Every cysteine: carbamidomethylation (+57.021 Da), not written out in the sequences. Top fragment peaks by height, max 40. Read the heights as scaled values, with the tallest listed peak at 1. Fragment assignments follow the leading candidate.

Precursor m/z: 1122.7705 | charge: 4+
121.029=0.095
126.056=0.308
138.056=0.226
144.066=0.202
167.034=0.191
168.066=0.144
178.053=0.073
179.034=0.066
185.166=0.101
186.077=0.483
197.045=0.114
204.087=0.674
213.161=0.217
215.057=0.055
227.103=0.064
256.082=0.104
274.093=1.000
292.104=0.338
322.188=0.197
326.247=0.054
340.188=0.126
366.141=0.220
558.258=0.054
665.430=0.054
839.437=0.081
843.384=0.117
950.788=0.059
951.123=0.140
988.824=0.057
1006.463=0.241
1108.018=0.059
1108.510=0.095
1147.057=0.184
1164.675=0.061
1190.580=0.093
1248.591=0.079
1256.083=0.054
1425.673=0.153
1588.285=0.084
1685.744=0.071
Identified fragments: no ion series assigned
Candidates: none found

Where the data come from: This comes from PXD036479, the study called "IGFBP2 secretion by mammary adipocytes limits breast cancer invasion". The sample originates from Homo sapiens. Sample details: material: conditioned medium; extract: GFP-trap immunoprecipitation after DTBP cross-linking. The proteins had been digested by trypsin. The measurements used Q Exactive HF as the mass spectrometer and HCD for fragmentation.